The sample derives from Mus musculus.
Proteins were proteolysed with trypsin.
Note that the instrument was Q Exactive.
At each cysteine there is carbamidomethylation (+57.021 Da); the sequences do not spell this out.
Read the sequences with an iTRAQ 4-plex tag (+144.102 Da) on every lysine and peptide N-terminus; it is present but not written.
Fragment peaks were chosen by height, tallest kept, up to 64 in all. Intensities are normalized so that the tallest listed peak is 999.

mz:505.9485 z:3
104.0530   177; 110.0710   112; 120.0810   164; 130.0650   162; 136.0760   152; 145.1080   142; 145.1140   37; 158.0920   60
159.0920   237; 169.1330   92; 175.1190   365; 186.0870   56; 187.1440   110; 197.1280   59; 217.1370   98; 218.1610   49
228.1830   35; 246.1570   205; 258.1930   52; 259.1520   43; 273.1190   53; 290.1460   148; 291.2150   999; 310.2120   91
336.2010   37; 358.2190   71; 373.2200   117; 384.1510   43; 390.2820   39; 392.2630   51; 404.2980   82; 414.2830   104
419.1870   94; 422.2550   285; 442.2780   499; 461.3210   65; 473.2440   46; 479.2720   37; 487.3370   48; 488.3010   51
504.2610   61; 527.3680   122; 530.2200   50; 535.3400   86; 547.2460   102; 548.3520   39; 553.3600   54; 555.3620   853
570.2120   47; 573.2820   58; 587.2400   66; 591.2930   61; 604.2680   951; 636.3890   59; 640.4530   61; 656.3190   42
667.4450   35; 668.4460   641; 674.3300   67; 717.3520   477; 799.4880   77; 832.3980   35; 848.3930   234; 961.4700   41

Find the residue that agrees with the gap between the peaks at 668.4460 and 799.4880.
Spacing 131.0420 -> methionine (M), residue mass 131.0405.

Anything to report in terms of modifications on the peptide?
No.

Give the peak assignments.
175.1190  y1 +R
290.1460  y2 +D
419.1870  y3 +E
547.2460  y4 +Q
604.2680  y5 +G
717.3520  y6 +L
848.3930  y7 +M
961.4700  y8 +L
246.1570  b1 +T
442.2780  b3 +PV
555.3620  b4 +L
668.4460  b5 +L
799.4880  b6 +M
158.0920  y1-NH3
273.1190  y2-NH3
530.2200  y4-NH3
587.2400  y5-NH3
218.1610  a1
414.2830  a3
527.3680  a4
640.4530  a5
169.1330  internal PV-CO
186.0870  internal GQ
197.1280  internal PV
310.2120  internal PVL
104.0530  immonium M
145.1080  cleaved tag

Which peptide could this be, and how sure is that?
TPVLLMLGQEDR
Confidence in the match: 0.99

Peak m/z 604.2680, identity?
For m/z 604.2680, the assignment is y5: the last 5 residues (GQEDR), charge 1+.

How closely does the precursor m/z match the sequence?
m/z calculated: 505.9489. Resulting error: -0.8 ppm.

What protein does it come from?
Acylamino-acid-releasing enzyme (Apeh, Q8R146), residues 665 to 676.

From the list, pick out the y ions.
y1, y2, y3, y4, y5, y6, y7 and y8.